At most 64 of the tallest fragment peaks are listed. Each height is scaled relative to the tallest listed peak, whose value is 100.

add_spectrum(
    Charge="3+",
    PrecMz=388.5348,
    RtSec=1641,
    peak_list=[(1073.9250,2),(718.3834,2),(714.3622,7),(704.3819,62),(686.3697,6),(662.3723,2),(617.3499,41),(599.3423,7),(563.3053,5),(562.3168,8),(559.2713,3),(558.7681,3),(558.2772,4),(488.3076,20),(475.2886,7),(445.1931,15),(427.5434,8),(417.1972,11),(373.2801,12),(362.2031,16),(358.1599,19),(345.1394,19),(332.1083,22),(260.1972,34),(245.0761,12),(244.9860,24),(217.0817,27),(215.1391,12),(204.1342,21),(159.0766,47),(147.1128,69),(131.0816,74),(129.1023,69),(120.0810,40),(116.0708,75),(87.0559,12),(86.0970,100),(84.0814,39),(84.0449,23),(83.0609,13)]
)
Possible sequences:
  SALENSSLSQK, 0.99
Monoisotopic mass: 1162.5830 Da | Error: -0.4 ppm | Explained intensity: 47% | Bond coverage: 5 of 10 | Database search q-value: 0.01
Fragment matches: 147.1128 y(1); 362.2031 y(3); 475.2886 y(4); 562.3168 y(5); 159.0766 b(2); 129.1023 y(1)-H2O; 131.0816 a(2); 84.0449 imm. E-H2O; 84.0814 imm. K-NH3; 86.0970 imm. L/I; 87.0559 imm. N

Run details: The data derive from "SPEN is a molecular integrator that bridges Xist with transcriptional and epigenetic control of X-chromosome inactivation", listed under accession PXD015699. The sample originates from Mus musculus. Conditions of this sample: material: nuclear extract; extract: GFP-trap immunoprecipitate. Proteins were proteolysed with trypsin. Which instrument and fragmentation? Q Exactive HF-X and HCD.